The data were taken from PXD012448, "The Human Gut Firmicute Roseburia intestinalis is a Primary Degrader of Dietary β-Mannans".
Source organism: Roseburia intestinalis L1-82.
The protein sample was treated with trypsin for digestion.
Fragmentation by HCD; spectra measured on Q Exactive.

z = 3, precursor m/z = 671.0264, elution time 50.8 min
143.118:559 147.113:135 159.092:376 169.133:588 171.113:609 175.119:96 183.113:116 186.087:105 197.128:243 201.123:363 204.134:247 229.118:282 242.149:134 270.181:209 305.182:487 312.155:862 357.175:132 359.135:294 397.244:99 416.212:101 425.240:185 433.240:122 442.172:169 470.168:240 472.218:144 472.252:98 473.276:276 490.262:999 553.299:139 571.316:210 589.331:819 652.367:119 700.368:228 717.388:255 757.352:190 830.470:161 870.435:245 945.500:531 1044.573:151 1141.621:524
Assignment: AVVEN[+0.9840]GWLPVDLQVGQTGK (0.95)
Mods: deamidation on N5
Monoisotopic mass: 2010.0422 Da
Mass error: +7.5 ppm
Share of listed intensity explained: 92%
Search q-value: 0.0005
Protein: Caffeyl-CoA reductase-Etf complex subunit CarE (etfA, C7G573)
Residues: 262-280
Precursor neutral mass: 2010.057 Da
Order not fixed by the main ion series: A1-V2, E4-W7
Explained peaks:
143.118: a2
147.113: y1
159.092: imm(W)
169.133: PV-CO internal
171.113: b2
186.087: GQ internal
197.128: PV internal
201.123: VE-CO internal
204.134: y2
229.118: VE internal
242.149: LQ internal
270.181: b3
305.182: y3
312.155: PVD internal
357.175: DLQ internal
359.135: N[+0.9840]GW internal
416.212: y4-NH3
425.240: LPVD internal
433.240: y4
472.218: N[+0.9840]GWL internal
472.252: y5-H2O
490.262: y5
553.299: PVDLQ internal
571.316: y11^2
589.331: y6
652.367: PVDLQV internal
700.368: y7-NH3
717.388: y7
757.352: b7
830.470: y8
870.435: b8
945.500: y9
1044.573: y10
1141.621: y11